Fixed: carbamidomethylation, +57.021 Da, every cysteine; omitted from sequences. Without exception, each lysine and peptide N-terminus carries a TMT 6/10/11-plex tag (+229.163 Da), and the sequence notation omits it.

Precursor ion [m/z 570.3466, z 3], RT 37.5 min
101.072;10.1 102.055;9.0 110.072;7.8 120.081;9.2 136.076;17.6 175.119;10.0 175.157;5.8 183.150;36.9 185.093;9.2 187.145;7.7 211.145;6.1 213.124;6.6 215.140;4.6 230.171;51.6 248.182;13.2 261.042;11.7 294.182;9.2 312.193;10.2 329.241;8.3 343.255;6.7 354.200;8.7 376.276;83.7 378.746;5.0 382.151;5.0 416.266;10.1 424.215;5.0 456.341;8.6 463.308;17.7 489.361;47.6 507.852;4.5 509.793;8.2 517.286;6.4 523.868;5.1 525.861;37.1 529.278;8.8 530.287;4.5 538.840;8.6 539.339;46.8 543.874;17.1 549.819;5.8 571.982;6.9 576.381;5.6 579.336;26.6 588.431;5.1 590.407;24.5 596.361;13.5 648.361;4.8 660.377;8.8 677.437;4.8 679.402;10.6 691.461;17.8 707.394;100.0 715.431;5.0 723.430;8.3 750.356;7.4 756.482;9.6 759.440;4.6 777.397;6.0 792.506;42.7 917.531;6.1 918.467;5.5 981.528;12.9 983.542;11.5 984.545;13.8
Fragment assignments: 376.276 -> y1, 489.361 -> y2, 590.407 -> y3, 691.461 -> y4, 792.506 -> y5, 329.241 -> b1, 579.336 -> b3, 707.394 -> b4, 917.531 -> b6, 679.402 -> a4, 183.150 -> int(PI-CO), 187.145 -> int(IT-CO), 211.145 -> int(PI), 215.140 -> int(IT), 294.182 -> int(PIT-H2O), 312.193 -> int(PIT), 101.072 -> imm. Q, 136.076 -> imm. Y, 230.171 -> tag ion
First choice: VSYQPITTTLK
Reliability: 99%
Chemical formula: C73[13C]8H135N15[15N]2O22
Mass error: +0.2 ppm
Bond coverage: 8 of 10
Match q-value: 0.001
Protein: Sodium channel protein type 1 subunit alpha (Scn1a, A2APX8)
Position in protein: 1901-1911
Taxon: Mus musculus
Residues whose order the peaks leave open: S2-Y3, P5-I6

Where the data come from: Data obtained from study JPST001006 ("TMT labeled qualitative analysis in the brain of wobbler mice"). Taxonomy: Mus musculus. Brain proteins digested, TMT-labelled, pooled, high-pH reversed-phase fractionated; LC-MS/MS on Q Exactive. Sample details: material: brain; tmt mix: wobbler and wild type; fraction: 5. For digestion, trypsin was used. Instrument: Q Exactive.